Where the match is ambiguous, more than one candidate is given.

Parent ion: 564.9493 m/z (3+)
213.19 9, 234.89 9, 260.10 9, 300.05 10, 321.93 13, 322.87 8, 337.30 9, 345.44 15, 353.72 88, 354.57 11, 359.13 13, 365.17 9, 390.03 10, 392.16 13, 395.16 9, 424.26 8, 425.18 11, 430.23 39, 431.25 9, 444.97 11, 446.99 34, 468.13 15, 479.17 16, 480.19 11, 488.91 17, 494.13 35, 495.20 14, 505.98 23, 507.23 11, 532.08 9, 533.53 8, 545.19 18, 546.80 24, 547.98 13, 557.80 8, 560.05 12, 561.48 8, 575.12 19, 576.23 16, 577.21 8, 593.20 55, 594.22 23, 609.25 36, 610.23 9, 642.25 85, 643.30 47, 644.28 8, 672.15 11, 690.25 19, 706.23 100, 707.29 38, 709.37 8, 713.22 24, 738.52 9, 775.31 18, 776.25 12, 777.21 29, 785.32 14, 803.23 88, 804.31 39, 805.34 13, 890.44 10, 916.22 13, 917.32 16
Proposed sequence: NPFM[Oxidation]SPLLAPDSM[Oxidation]LK [firm]
Modifications: oxidation on M4 and oxidation on M13
Chemical formula: C75H121N17O23S2
Theoretical neutral mass: 1691.8263 Da
Precursor error: -0.1 ppm
Bonds covered: 10 of 14
Precursor neutral mass: 1691.826 Da
Order taken from the database: N1-F3, S12-M13, L14-K15
What each peak is:
213.19 9 (?), 234.89 9 (?), 260.10 9 (y2), 300.05 10 (?), 321.93 13 (?), 322.87 8 (?), 337.30 9 (?), 345.44 15 (?), 353.72 88 (y6^2), 354.57 11 (?), 359.13 13 (b3), 365.17 9 (?), 390.03 10 (?), 392.16 13 (?), 395.16 9 (?), 424.26 8 (?), 425.18 11 (?), 430.23 39 (?), 431.25 9 (?), 444.97 11 (?), 446.99 34 (?), 468.13 15 (?), 479.17 16 (?), 480.19 11 (?), 488.91 17 (?), 494.13 35 (y4), 495.20 14 (y4 isotope), 505.98 23 (b4), 507.23 11 (?), 532.08 9 (?), 533.53 8 (?), 545.19 18 (?), 546.80 24 (?), 547.98 13 (?), 557.80 8 (?), 560.05 12 (?), 561.48 8 (?), 575.12 19 (b5-18), 576.23 16 (?), 577.21 8 (?), 593.20 55 (b5), 594.22 23 (?), 609.25 36 (y5), 610.23 9 (y5 isotope), 642.25 85 (?), 643.30 47 (?), 644.28 8 (?), 672.15 11 (b6-18), 690.25 19 (b6), 706.23 100 (y6), 707.29 38 (y6 isotope), 709.37 8 (?), 713.22 24 (?), 738.52 9 (?), 775.31 18 (?), 776.25 12 (?), 777.21 29 (y7), 785.32 14 (?), 803.23 88 (b7), 804.31 39 (b7 isotope), 805.34 13 (?), 890.44 10 (y8), 916.22 13 (b8), 917.32 16 (?)

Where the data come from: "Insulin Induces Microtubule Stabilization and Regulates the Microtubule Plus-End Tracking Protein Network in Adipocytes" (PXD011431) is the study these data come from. Species listed for the study: Rattus norvegicus and Mus musculus. Fragment tolerance: 0.5 m/z.